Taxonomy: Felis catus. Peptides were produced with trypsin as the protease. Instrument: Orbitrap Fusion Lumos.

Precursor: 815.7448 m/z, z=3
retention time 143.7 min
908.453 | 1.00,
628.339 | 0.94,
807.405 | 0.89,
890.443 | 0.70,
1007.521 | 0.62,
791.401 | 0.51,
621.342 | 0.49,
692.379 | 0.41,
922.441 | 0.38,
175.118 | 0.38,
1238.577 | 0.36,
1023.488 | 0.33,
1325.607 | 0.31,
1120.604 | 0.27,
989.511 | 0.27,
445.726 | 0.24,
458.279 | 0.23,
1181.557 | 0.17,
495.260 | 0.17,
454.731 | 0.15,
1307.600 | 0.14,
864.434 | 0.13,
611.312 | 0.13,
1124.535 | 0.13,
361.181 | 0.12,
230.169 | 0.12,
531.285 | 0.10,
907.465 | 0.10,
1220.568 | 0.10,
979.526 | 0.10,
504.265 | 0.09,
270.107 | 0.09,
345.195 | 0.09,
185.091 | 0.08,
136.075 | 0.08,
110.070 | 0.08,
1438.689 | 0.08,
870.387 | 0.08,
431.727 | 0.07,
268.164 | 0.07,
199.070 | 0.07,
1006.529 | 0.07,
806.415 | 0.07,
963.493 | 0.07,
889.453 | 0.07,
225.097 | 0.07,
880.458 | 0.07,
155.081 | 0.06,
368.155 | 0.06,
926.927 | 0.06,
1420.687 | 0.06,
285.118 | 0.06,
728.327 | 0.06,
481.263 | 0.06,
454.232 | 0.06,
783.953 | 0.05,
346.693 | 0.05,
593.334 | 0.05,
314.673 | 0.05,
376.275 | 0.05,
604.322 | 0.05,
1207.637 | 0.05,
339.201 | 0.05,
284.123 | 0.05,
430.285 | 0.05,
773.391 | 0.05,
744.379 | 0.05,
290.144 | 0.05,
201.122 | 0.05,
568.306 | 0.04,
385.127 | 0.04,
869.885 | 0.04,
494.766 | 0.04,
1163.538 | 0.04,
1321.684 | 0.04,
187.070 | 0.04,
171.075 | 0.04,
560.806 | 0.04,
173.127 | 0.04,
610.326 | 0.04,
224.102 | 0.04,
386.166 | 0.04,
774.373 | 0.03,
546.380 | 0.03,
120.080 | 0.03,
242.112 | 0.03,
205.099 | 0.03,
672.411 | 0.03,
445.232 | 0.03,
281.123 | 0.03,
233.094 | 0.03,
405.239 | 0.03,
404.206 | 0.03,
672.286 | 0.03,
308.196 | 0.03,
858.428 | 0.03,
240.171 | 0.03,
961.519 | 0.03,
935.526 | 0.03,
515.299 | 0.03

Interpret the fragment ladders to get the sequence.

The precursor has m/z 815.7448 and charge 3+, which gives a neutral mass of 2444.213 Da.

y series, C-terminal residue first, counted from water plus a proton (19.018):
y1 175.118: +156.100 = R
y2 290.144: +115.026 = D
y3 361.181: +71.037 = A
y5 531.285: +170.104 = tentatively A + V, or G + L/I, order unknown
y6 628.339: +97.054 = P
y7 791.401: +163.062 = Y
y8 922.441: +131.040 = M
y9 1023.488: +101.047 = T
y10 1124.535: +101.047 = T
y11 1181.557: +57.022 = G
y12 1238.577: +57.020 = G
y13 1325.607: +87.030 = S
y14 1438.689: +113.082 = L/I
Remainder from the last y ion to MH+: 1006.53 = a gap (residues unknown)

b series, reading in from the N-terminus, initial value a proton (1.007):
b1 345.195: +344.188 = D with the terminal +229.16
b2 458.279: +113.084 = L/I
b3 621.342: +163.063 = Y
b4 692.379: +71.037 = A
b5 807.405: +115.026 = perhaps D
b6 908.453: +101.048 = T
b7 1007.521: +99.068 = V
b8 1120.604: +113.083 = L/I
b9 1207.637: +87.033 = S
b? 1321.684: +114.047 = perhaps N, or G + G

From these steps alone: [+229.1629]-DLYA[gap 115.026]TVLSGGTTMYP[gap 170.104]ADR. L stands for leucine or isoleucine, which have the same mass.

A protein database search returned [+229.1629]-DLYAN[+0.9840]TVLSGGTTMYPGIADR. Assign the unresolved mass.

Gap 115.026 -> N[+0.9840] (115.027)
Gap 170.104 -> GI (170.106)
Whole peptide: calculated 2444.210 Da, measured 2444.213.

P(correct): 99%
Peak annotations: [(175.118, "y1"), (290.144, "y2"), (361.181, "y3"), (531.285, "y5"), (628.339, "y6"), (314.673, "y6^2"), (791.401, "y7"), (922.441, "y8"), (1023.488, "y9"), (1124.535, "y10"), (1181.557, "y11"), (1238.577, "y12"), (1325.607, "y13"), (1438.689, "y14"), (345.195, "b1"), (458.279, "b2"), (621.342, "b3"), (692.379, "b4"), (807.405, "b5"), (908.453, "b6"), (1007.521, "b7"), (1120.604, "b8"), (1207.637, "b9"), (1321.684, "b11"), (610.326, "y6-H2O"), (611.312, "y6-NH3"), (773.391, "y7-H2O"), (774.373, "y7-NH3"), (1163.538, "y11-H2O"), (1220.568, "y12-H2O"), (1307.600, "y13-H2O"), (1420.687, "y14-H2O"), (890.443, "b6-H2O"), (989.511, "b7-H2O"), (430.285, "a2"), (880.458, "a6"), (979.526, "a7"), (155.081, "int. PG"), (173.127, "int. TV-CO"), (187.070, "int. AN[+0.9840]"), (201.122, "int. TV"), (205.099, "int. TM-CO"), (233.094, "int. TM"), (268.164, "int. PGI"), (339.201, "int. PGIA"), (136.075, "immonium Y"), (230.169, "intact tag")]